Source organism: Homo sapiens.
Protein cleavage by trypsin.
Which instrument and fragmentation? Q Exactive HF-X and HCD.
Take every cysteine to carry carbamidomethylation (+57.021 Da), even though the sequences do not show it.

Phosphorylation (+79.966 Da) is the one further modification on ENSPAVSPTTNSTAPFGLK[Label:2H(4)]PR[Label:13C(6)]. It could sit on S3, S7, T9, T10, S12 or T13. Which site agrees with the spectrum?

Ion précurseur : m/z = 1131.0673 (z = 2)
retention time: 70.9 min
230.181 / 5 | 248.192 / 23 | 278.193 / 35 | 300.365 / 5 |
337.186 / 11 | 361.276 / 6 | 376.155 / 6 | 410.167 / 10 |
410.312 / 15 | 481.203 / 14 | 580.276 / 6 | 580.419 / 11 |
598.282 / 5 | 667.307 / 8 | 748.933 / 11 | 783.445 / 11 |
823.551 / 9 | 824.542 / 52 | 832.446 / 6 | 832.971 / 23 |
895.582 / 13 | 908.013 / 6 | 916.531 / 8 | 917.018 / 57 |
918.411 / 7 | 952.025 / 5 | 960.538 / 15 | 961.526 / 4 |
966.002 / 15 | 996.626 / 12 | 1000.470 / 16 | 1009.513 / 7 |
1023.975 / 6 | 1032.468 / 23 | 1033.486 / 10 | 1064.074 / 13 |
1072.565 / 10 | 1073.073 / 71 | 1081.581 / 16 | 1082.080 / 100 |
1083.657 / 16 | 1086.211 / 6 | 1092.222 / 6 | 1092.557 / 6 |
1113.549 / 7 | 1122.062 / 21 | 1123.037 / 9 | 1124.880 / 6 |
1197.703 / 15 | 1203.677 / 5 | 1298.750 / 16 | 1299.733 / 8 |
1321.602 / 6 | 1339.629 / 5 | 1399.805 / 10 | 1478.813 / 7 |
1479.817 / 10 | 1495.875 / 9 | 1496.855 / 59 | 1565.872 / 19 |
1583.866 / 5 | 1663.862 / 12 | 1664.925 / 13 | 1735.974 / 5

ion(s): y14(2+) at 748.933, y13 at 1399.805 and y14 at 1496.855 | fits: S7 | does not fit: T9. Putting the modification on S7 matches y14(2+) at 748.933, y12 at 1298.750 and y14 at 1496.855; putting it on T10 does not. Agreement with b6 at 598.282, y18(2+) at 966.002 and y15 at 1663.862 is found for S7 but not for S3. The peptide is ENSPAVS[Phospho]PTTNSTAPFGLK[Label:2H(4)]PR[Label:13C(6)], with the modification on S7.

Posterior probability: 99%
Annotated peaks:
230.181,int(K[Label:2H(4)]P)
278.193,y2
410.167,b4-H2O
410.312,y3
481.203,b5-H2O
580.276,b6-H2O
580.419,y5
598.282,b6
667.307,b7-H3PO4
748.933,y14(2+)
783.445,y15-H3PO4(2+)
824.542,y7
832.971,y16-H3PO4(2+)
895.582,y8
917.018,y18-H3PO4(2+)
960.538,y19-H3PO4(2+)
966.002,y18(2+)
996.626,y9
1009.513,y19(2+)
1082.080,precursor-H3PO4(2+)
1083.657,y10
1122.062,precursor-H2O(2+)
1197.703,y11
1298.750,y12
1339.629,b14-H3PO4
1399.805,y13
1479.817,y14-NH3
1496.855,y14
1565.872,y15-H3PO4
1663.862,y15
1664.925,y16-H3PO4
1735.974,y17-H3PO4